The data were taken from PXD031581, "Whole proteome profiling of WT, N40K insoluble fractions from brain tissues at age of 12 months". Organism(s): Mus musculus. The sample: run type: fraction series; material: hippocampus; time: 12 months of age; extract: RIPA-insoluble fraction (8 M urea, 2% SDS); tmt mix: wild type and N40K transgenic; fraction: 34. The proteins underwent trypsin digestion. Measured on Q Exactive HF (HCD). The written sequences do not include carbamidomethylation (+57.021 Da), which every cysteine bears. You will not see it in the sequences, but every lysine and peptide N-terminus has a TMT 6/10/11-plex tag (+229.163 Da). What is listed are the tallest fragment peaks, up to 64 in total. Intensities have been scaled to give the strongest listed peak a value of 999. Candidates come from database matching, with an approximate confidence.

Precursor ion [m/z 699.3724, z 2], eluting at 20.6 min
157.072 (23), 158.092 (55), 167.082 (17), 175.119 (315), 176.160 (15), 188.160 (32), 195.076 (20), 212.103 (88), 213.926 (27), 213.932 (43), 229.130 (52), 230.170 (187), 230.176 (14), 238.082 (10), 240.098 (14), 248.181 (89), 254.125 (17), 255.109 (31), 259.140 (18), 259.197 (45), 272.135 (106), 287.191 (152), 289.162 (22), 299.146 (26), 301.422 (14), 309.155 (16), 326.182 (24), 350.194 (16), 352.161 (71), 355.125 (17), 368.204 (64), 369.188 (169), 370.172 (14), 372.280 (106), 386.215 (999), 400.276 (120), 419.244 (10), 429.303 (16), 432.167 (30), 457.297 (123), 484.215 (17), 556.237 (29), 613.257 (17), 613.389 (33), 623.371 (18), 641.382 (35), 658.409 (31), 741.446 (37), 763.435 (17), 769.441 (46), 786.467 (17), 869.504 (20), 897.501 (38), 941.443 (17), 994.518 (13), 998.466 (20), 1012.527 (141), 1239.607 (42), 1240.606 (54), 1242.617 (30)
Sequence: GLGPSQQDPNR, secure
Chemical formula: C55[13C]4H97N18[15N]O20
Mass error: +2.9 ppm
Bonds covered: 9 of 10
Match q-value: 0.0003
Precursor neutral mass: 1396.730 Da
Residues the ladder does not order: P4-S5
Peak annotations: 175.119 [y1+], 289.162 [y2+], 386.215 [y3+], 941.443 [y8+], 998.466 [y9+], 287.191 [b1+], 400.276 [b2+], 457.297 [b3+], 641.382 [b5+], 769.441 [b6+], 897.501 [b7+], 1012.527 [b8+], 158.092 [y1-NH3+], 272.135 [y2-NH3+], 368.204 [y3-H2O+], 369.188 [y3-NH3+], 484.215 [y4-NH3+], 623.371 [b5-H2O+], 994.518 [b8-H2O+], 259.197 [a1+], 372.280 [a2+], 429.303 [a3+], 613.389 [a5+], 741.446 [a6+], 869.504 [a7+], 212.103 [internal PN], 370.172 [internal GPSQ], 556.237 [internal PSQQD], 230.170 [intact tag]